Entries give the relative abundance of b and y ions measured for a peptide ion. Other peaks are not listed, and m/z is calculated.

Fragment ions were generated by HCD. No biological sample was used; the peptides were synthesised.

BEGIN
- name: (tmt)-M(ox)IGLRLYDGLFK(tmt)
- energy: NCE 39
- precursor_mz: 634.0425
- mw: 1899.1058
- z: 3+
m/z (Th),INTENSITY (%),assignment
262.176,2,y2(2+)
376.276,46,y1
377.206,7,b1
408.752,7,b5(2+)
490.290,3,b2
523.344,57,y2
547.311,7,b3
604.339,33,b8(2+)
620.866,3,y8(2+)
636.428,8,y3
677.408,5,y9(2+)
693.450,100,y4
705.919,13,y10(2+)
762.461,15,y11(2+)
808.477,16,y5
971.540,7,y6
1084.624,5,y7
END

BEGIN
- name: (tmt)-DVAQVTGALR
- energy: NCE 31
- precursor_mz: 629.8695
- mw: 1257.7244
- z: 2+
m/z (Th),INTENSITY (%),assignment
175.119,75,y1
345.197,69,b1
416.262,31,y4
444.266,38,b2
515.303,38,b3
517.309,19,y5
616.378,25,y6
643.361,88,b4
742.430,56,b5
744.436,31,y7
815.473,75,y8
843.477,31,b6
900.499,44,b7
914.542,100,y9
971.536,88,b8
1084.620,44,b9
END

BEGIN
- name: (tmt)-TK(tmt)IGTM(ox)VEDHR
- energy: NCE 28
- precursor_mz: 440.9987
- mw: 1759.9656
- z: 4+
m/z (Th),INTENSITY (%),assignment
156.593,9,y2(2+)
175.119,14,y1
214.106,8,y3(2+)
278.627,6,y4(2+)
312.178,89,y2
328.162,9,y5(2+)
344.742,14,b2(2+)
401.284,18,b3(2+)
401.679,7,y6(2+)
427.205,39,y3
429.794,41,b4(2+)
452.203,1,y7(2+)
480.318,100,b5(2+)
529.625,3,b10(3+)
553.836,95,b6(2+)
556.247,60,y4
603.370,19,b7(2+)
655.316,30,y5
667.891,3,b8(2+)
725.405,3,b9(2+)
802.351,1,y6
END

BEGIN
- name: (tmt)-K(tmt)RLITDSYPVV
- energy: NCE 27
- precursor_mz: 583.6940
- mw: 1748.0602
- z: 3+
m/z (Th),INTENSITY (%),assignment
118.086,5,y1
314.207,12,y3
593.390,5,b6(2+)
636.906,12,b7(2+)
718.437,100,b8(2+)
766.964,2,b9(2+)
816.498,13,b10(2+)
END

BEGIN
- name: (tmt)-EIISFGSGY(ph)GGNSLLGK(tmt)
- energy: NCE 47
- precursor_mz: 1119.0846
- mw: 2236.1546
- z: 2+
m/z (Th),INTENSITY (%),assignment
359.213,100,b1
376.276,12,y1
433.297,20,y2
472.297,44,b2
546.381,10,y3
585.381,17,b3
659.465,2,y4
672.413,10,b4
746.497,2,y5
819.481,2,b5
876.503,2,b6
963.535,1,b7
1020.556,1,b8
END

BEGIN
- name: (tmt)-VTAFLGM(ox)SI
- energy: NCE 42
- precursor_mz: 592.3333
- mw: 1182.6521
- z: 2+
m/z (Th),INTENSITY (%),assignment
132.102,12,y1
219.134,19,y2
329.239,25,b1
366.169,1,y3
430.286,28,b2
501.323,77,b3
648.392,100,b4
761.476,21,b5
818.497,41,b6
END

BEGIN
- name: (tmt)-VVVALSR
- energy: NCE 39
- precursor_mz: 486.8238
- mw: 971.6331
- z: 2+
m/z (Th),INTENSITY (%),assignment
175.119,70,y1
262.151,7,y2
329.239,44,b1
375.235,4,y3
428.307,44,b2
446.272,10,y4
527.375,58,b3
545.341,17,y5
598.413,100,b4
644.409,40,y6
711.497,26,b5
798.529,12,b6
END

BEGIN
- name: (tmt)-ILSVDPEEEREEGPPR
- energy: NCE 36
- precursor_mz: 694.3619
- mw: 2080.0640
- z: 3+
m/z (Th),INTENSITY (%),assignment
175.119,4,y1
343.254,9,b1
369.224,2,y3
420.720,5,y7(2+)
426.246,12,y4
456.338,6,b2
485.241,9,y8(2+)
543.370,6,b3
549.762,6,y9(2+)
555.289,3,y5
642.439,3,b4
662.810,100,y11(2+)
684.331,3,y6
757.466,51,b5
763.899,1,b11(2+)
813.374,2,y14(2+)
828.420,3,b12(2+)
856.931,6,b13(2+)
869.916,4,y15(2+)
953.983,1,b15(2+)
983.561,2,b7
1112.604,1,b8
END

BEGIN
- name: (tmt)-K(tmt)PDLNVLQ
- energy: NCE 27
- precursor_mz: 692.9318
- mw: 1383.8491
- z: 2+
m/z (Th),INTENSITY (%),assignment
147.076,10,y1
260.160,12,y2
456.800,2,b4(2+)
513.821,14,b5(2+)
563.355,64,b6(2+)
586.356,2,y5
587.428,9,b1
619.897,100,b7(2+)
798.436,3,y7
799.508,3,b3
1026.635,1,b5
1125.703,3,b6
1238.787,2,b7
END

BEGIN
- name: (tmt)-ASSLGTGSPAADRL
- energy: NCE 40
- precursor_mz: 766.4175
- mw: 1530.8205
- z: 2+
m/z (Th),INTENSITY (%),assignment
288.203,100,y2
301.207,51,b1
388.239,32,b2
403.230,5,y3
474.267,7,y4
475.271,42,b3
545.304,2,y5
588.355,20,b4
642.357,13,y6
645.377,19,b5
700.870,8,b13(2+)
729.389,4,y7
746.425,11,b6
786.410,7,y8
803.446,16,b7
887.458,4,y9
890.478,25,b8
944.480,15,y10
1057.564,5,y11
1058.568,6,b10
1129.605,2,b11
1144.596,7,y12
1231.628,12,y13
1244.632,7,b12
END

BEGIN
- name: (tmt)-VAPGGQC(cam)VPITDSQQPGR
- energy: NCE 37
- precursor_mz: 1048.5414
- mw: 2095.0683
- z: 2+
m/z (Th),INTENSITY (%),assignment
175.119,7,y1
232.140,1,y2
329.193,27,y3
329.239,100,b1
400.276,89,b2
457.252,5,y4
497.328,2,b3
554.350,5,b4
585.310,3,y5
611.371,4,b5
672.342,82,y6
739.430,7,b6
787.369,5,y7
848.907,3,y16(2+)
888.417,6,y8
899.461,16,b7
998.529,14,b8
1001.501,2,y9
1098.554,38,y10
1197.622,4,y11
1208.666,2,b10
1357.653,4,y12
1424.740,2,b12
1599.754,2,y15
1696.807,9,y16
1767.844,3,y17
END

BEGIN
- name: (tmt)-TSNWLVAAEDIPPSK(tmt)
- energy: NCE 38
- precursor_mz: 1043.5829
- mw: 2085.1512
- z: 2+
m/z (Th),INTENSITY (%),assignment
331.218,8,b1
376.276,16,y1
418.250,6,b2
463.308,4,y2
532.293,19,b3
560.361,20,y3
657.413,100,y4
718.372,30,b4
770.497,10,y5
831.456,30,b5
930.525,25,b6
1001.562,11,b7
1014.567,2,y7
1072.599,6,b8
1156.641,4,y9
1201.641,4,b9
1255.710,2,y10
1316.668,20,b10
1429.752,6,b11
END

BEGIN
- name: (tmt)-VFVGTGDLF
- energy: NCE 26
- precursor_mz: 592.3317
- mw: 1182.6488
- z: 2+
m/z (Th),INTENSITY (%),assignment
166.086,11,y1
279.170,7,y2
329.239,2,b1
476.307,4,b2
575.375,14,b3
632.397,12,b4
733.445,6,b5
790.466,4,b6
905.493,100,b7
1018.577,19,b8
END